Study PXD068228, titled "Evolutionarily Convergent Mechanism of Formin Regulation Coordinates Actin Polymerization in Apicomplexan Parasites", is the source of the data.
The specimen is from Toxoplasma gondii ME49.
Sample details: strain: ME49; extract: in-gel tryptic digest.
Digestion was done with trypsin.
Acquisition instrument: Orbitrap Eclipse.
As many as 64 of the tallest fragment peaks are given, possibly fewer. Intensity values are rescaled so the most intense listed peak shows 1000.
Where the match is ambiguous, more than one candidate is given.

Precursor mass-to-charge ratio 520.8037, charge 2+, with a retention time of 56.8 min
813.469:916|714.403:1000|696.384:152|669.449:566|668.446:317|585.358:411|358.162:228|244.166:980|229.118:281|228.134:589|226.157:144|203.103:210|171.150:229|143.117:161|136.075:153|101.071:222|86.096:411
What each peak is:
86.096 imm. L/I
101.071 a_2
226.157 y_2-H2O
228.134 b_3
229.118 internal VE
244.166 y_2
358.162 internal EVE
585.358 y_5
714.403 y_6
813.469 y_7
Likeliest peptide: GAVVEVEIPK
Est. probability: 0.90
Mods: none | Molecular formula: C47H81N11O15 | Monoisotopic mass: 1039.5914 Da | Mass error: +1.4 ppm | Share of listed intensity explained: 74% | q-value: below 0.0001 | Precursor neutral mass: 1039.593 Da | Order not fixed by the main ion series: G1-V3, V6-I8, P9-K10